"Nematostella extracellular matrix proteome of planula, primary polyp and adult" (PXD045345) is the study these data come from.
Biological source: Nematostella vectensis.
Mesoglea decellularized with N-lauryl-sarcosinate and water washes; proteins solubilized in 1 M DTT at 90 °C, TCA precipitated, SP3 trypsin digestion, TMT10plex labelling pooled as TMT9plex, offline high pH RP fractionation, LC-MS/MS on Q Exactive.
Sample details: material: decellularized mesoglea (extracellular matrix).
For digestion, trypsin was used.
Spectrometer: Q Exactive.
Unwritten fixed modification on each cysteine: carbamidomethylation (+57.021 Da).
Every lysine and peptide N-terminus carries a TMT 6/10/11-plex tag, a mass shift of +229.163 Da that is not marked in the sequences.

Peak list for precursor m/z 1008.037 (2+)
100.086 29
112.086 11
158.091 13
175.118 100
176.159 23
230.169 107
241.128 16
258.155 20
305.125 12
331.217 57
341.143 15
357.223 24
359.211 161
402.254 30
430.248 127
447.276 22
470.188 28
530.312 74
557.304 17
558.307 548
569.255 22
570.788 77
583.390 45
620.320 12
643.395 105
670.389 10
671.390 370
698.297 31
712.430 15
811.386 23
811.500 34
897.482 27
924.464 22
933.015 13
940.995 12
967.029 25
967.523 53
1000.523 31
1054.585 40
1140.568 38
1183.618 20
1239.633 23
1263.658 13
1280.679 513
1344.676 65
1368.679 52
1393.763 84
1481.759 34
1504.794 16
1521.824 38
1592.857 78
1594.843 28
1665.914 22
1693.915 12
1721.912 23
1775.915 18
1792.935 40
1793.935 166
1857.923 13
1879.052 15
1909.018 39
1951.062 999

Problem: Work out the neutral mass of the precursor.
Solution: 2014.059 Da, which is the difference m/z − 1.00728 multiplied by 2.

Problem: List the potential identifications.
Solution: EAQIPENEVELLVM(ox)R - 0.99

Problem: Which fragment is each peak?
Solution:
112.086	imm R-NH3
158.091	y1-NH3
175.118	y1
230.169	intact tag
258.155	y2-CH4SO
305.125	y2-NH3
331.217	a1
341.143	PEN internal
357.223	y3-CH4SO
359.211	b1
402.254	a2
430.248	b2
470.188	PENE internal
530.312	a3
558.307	b3
569.255	PENEV internal
583.390	y5-CH4SO
643.395	a4
671.390	b4
698.297	PENEVE internal
712.430	y6-CH4SO
811.500	y7-CH4SO
897.482	b6
1054.585	y9-CH4SO
1140.568	b8
1239.633	b9
1280.679	y11-CH4SO
1344.676	y11
1368.679	b10
1393.763	y12-CH4SO
1481.759	b11
1521.824	y13-CH4SO
1592.857	y14-CH4SO
1594.843	b12
1665.914	a13
1693.915	b13